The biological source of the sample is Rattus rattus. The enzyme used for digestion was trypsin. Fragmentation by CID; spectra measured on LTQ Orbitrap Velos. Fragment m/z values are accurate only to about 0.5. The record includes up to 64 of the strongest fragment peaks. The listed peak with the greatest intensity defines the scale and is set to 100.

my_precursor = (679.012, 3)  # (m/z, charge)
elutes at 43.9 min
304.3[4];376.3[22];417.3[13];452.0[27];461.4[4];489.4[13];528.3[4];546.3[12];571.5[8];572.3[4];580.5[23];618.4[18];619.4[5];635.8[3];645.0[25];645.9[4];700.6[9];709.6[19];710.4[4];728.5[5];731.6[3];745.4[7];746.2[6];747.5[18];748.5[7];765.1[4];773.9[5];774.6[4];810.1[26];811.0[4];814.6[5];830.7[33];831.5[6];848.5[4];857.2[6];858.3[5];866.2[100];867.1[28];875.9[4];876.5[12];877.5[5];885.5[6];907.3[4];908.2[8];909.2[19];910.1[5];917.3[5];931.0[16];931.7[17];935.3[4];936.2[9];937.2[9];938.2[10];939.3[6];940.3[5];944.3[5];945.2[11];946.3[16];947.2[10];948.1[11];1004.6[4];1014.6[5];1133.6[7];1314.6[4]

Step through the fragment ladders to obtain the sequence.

With m/z 679.012 and charge 3+, the precursor has a neutral mass of 2034.014 Da.

y series read C-terminus first; origin at water plus a proton (19.018):
y2 304.3: +285.3 = a gap that fits E + R, or V + W (order open)
y3 417.3: +113.0 = L/I
y4 546.3: +129.0 = E
End of the y ladder to MH+: 1488.7 = a gap of unknown composition

The b-ion series, read from the N-terminus, with a start of 1.007 (one proton):
b1 376.3: +375.3 = A with the terminal +304.21
b2 489.4: +113.1 = L/I
b3 618.4: +129.0 = E
b4 747.5: +129.1 = E
b5 876.5: +129.0 = E
b6 1004.6: +128.1 = Q
b7 1133.6: +129.0 = E

b 1133.6 plus y 546.3 differs from the neutral mass plus two protons by 356.1 = a gap of unknown composition

What the steps support is (itraq8)-ALEEEQE[gap 356.1]EL[gap 285.3]; they leave the rest open. Mass does not tell L from I, so L stands for either.

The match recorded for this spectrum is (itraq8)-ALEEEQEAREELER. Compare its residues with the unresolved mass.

356.1 = ARE (calculated 356.181)
285.3 = ER (calculated 285.144)
Peptide mass: 2034.017 Da (calculated).

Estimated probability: 99%
Fragment matches:
  866.2 b12^2+
  830.7 y13^2+
  452.0 y7^2+
  810.1 b11^2+
  645.0 y10^2+
  580.5 y9^2+
  376.3 b1
  709.6 y11^2+
  747.5 b4
  618.4 b3
  931.0 b13^2+
  417.3 y3
  489.4 b2
  546.3 y4
  876.5 b5
  700.6 y11-H2O^2+
  571.5 y9-H2O^2+
  745.4 b10^2+
  1133.6 b7
  748.5 b4 isotope
  885.5 y7-NH3
  877.5 b5 isotope
  773.9 y12^2+
  1014.6 y8-NH3
  619.4 b3 isotope
  848.5 a5
  304.3 y2
  528.3 y4-H2O
  1004.6 b6
  461.4 a2
  635.8 y10-H2O^2+